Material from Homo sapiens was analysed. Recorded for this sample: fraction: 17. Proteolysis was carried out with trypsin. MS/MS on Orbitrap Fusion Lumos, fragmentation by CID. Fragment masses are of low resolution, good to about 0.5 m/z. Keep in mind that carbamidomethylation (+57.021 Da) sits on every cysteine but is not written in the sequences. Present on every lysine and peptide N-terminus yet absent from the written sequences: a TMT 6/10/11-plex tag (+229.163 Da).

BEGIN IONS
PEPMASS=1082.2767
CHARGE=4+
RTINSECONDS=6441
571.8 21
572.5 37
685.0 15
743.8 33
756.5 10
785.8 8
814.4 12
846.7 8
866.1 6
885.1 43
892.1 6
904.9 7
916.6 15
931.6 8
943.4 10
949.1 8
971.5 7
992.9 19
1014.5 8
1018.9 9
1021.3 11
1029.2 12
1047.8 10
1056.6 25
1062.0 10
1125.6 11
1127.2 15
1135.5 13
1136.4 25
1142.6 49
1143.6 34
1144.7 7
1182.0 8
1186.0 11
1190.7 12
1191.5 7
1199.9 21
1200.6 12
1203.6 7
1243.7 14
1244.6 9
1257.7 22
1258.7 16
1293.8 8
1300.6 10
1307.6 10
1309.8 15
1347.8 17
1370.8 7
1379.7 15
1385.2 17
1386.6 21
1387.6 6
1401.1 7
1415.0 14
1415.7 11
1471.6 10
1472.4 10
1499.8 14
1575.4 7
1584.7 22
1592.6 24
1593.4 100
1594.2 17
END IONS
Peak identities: y9 at 1142.6, b15²⁺ at 885.1, y9 13C at 1143.6, b12²⁺ at 743.8, b18²⁺ at 1056.6, y10 at 1257.7, b21²⁺ at 1199.9, y10 13C at 1258.7, y7 at 916.6, b26²⁺ at 1415.0, b20²⁺ at 1135.5, b10 at 1200.6, b21-H2O²⁺ at 1190.7, y18²⁺ at 1029.2, b6 at 814.4, y9-NH3 at 1125.6, y6 at 756.5, b27²⁺ at 1471.6, b23²⁺ at 1307.6, b7 at 943.4, b16²⁺ at 949.1, b8 at 1014.5
Candidate: EAASLLEAGEERPGEQSQGTQSQGSALQDPECFAHLLR, probability 99%
Theoretical neutral mass: 4325.0821 Da | Precursor mass error: -1.0 ppm | Bond coverage: 17 of 37 | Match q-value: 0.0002 | Protein: Menin (MEN1, O00255) | Position in protein: 378-415 | Organism: Homo sapiens | Precursor neutral mass: 4325.078 Da | Stretches of unproven order: E1-L6, G9-E10, E11-R12, P13-E15, S17-Q18, G19-T20, S22-Q23, G24-A26, P30-E31, F33-R38